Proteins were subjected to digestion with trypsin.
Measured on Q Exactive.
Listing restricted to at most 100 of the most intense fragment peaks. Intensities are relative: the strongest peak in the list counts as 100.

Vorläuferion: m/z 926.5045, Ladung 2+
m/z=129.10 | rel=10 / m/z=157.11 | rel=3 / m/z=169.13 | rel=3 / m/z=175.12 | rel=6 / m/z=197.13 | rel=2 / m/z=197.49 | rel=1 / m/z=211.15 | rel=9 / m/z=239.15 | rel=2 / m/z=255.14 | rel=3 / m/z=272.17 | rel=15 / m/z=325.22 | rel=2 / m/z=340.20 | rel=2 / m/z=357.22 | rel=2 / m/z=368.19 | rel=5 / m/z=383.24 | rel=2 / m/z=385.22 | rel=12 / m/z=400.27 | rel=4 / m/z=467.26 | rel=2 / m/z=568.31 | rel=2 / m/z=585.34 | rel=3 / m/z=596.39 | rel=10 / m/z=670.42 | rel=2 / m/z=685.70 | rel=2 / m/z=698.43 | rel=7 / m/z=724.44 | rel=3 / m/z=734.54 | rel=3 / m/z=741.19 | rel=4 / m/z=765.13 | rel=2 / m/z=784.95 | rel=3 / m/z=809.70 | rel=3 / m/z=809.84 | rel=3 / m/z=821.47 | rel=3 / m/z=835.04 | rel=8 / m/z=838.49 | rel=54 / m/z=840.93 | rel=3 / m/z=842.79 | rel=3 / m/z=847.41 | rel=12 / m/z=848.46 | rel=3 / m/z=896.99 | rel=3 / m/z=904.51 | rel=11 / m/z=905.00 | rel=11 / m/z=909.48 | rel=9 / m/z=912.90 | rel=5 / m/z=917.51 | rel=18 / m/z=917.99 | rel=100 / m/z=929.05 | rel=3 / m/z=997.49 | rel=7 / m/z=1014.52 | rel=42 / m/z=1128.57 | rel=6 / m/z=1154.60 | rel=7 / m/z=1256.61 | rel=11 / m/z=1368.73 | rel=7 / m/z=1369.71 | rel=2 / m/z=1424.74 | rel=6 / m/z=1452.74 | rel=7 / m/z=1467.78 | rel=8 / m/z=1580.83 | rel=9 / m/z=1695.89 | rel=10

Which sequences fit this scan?
  RVEVTISNDNQPVKPR, 99%

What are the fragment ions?
175.12 -> y1 | 272.17 -> y2 | 400.27 -> y3 | 596.39 -> y5 | 724.44 -> y6 | 838.49 -> y7 | 1154.60 -> y10 | 1368.73 -> y12 | 1467.78 -> y13 | 1695.89 -> y15 | 848.46 -> y15 2+ | 385.22 -> b3 | 585.34 -> b5 | 698.43 -> b6 | 1014.52 -> b9 | 1128.57 -> b10 | 1256.61 -> b11 | 1452.74 -> b13 | 1580.83 -> b14 | 157.11 -> y1-H2O | 255.14 -> y2-NH3 | 383.24 -> y3-NH3 | 821.47 -> y7-NH3 | 239.15 -> b2-NH3 | 368.19 -> b3-NH3 | 467.26 -> b4-NH3 | 568.31 -> b5-NH3 | 997.49 -> b9-NH3 | 357.22 -> a3 | 670.42 -> a6 | 917.51 -> p-H2O 2+ | 917.99 -> p-NH3 2+ | 169.13 -> int. PV-CO | 197.13 -> int. PV | 325.22 -> int. PVK

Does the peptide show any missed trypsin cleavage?
The count is 1, after R1.

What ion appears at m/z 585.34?
m/z 585.34 is b5: the first 5 residues (RVEVT), charge 1+.

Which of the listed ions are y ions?
y1, y2, y3, y5, y6, y7, y10, y12, y13 and y15.

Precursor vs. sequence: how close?
Computed m/z 926.5054, giving -1.0 ppm error.